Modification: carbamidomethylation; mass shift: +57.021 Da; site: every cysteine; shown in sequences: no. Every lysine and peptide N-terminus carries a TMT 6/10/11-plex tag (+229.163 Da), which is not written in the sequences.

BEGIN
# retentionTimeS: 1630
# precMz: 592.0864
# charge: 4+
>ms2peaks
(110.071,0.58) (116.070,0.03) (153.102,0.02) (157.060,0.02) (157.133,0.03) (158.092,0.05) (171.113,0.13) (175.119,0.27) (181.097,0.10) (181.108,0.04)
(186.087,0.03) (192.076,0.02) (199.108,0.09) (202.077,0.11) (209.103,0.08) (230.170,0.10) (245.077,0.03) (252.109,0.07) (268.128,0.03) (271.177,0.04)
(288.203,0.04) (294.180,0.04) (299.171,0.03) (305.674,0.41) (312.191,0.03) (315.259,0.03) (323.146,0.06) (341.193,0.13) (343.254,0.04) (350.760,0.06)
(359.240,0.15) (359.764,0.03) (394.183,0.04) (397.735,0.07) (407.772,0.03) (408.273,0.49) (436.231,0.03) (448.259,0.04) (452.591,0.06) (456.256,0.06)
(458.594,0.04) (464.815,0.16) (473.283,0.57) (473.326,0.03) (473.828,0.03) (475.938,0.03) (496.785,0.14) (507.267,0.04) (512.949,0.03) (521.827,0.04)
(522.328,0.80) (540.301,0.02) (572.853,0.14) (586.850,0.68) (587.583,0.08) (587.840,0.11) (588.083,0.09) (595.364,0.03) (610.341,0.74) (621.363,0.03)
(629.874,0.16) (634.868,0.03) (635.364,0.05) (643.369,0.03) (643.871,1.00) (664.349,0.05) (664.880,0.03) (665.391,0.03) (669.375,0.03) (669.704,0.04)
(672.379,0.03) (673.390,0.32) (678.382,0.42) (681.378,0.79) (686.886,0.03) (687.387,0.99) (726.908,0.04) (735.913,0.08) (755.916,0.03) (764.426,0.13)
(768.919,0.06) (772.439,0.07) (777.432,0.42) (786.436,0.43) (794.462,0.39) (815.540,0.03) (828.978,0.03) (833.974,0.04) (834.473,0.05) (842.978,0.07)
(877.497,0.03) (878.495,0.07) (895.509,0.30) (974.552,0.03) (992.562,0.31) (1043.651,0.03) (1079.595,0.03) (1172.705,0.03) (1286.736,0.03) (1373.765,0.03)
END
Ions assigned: 643.87 [b7++]; 687.39 [b8++]; 522.33 [b5++]; 681.38 [y6+]; 610.34 [y5+]; 586.85 [b6++]; 110.07 [imm(H)]; 473.28 [y4+]; 408.27 [b3++]; 786.44 [b10++]; 777.43 [y7-NH3+]; 678.38 [b8-H2O++]; 305.67 [y5++]; 794.46 [y7+]; 992.56 [y9+]; 895.51 [y8+]; 175.12 [y1+]; 464.82 [b4++]; 359.24 [y3+]; 496.79 [y9++]; 341.19 [y6++]; 171.11 [internal PT-CO]; 587.84 [parent-H2O++++ iso1]; 181.10 [internal PT-H2O]; 230.17 [tag ion]; 199.11 [internal PT]; 587.58 [parent-H2O++++]; 735.91 [b9++]; 209.10 [internal AH]; 842.98 [b11++]; 397.74 [y7++]; 878.50 [b12++]; 252.11 [internal HN]; 456.26 [y4-NH3+]; 323.15 [internal AHN]; 350.76 [b2++]; 158.09 [y1-NH3+]; 834.47 [b11-NH3++]; 664.35 [y6-NH3+]; 635.36 [b7-NH3++]; 726.91 [b9-H2O++]; 394.18 [internal AHNA]; 343.25 [b1+]; 294.18 [internal PTL-H2O]; 271.18 [y2-NH3+]; 833.97 [b11-H2O++]; 669.70 [b14+++]; 181.11 [internal AH-CO]; 448.26 [y8++]; 288.20 [y2+]; 974.55 [y9-H2O+]; 1286.74 [b7+]; 1373.77 [b8+]; 436.23 [internal LAHN]; 634.87 [b7-H2O++]; 1079.60 [y10+]; 1043.65 [b5+]; 815.54 [b3+]; 245.08 [internal DE]; 312.19 [internal PTL]; 299.17 [y8+++]; 186.09 [internal NA]; 877.50 [y8-H2O+]; 315.26 [a1+]; 540.30 [y10++]
Match: IKDLDENSPTLAHNAIR
Certainty: very strong
Mods: only the fixed ones
Formula: C97[13C]8H175N27[15N]2O32
Calculated mass: 2364.3167 Da
Bonds covered: 16 of 16
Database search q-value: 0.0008
Measured neutral mass: 2364.316 Da

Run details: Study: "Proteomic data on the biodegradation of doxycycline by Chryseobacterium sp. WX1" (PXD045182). The analysed material came from Chryseobacterium sp. P567. Conditions of this sample: strain: WX1; material: cells; time: 24 h; medium: doxycycline degradation medium. Enzymatic digestion was performed using trypsin. Note that the data were acquired on Orbitrap Exploris 480 with HCD fragmentation.